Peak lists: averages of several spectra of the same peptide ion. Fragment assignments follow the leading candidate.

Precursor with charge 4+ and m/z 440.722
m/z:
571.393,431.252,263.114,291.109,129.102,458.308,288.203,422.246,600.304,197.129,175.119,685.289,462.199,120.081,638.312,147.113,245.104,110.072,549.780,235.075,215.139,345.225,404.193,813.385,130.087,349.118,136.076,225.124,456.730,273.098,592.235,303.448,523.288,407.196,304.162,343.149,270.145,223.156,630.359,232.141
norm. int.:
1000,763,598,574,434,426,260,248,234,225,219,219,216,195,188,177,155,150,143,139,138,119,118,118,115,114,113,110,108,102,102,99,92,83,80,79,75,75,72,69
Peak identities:
175.119  y1
304.162  y2
685.289  y5
343.149  y5²⁺
813.385  y6
407.196  y6²⁺
456.730  y7²⁺
549.780  y9²⁺
600.304  y10²⁺
235.075  b2
349.118  b3
462.199  b4
110.072  imm(H)
Possible identities:
1. M[+15.9949]SNLVTSVVKHDEER | 99%
Intensity explained: 22%
Backbone bonds with an ion: 10 of 14
Source protein: 30S ribosome-binding factor (rbfA, P0A7G2)
Location: 109-123
Taxon: Escherichia coli

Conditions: Sample origin: Escherichia coli. The method of fragmentation was HCD.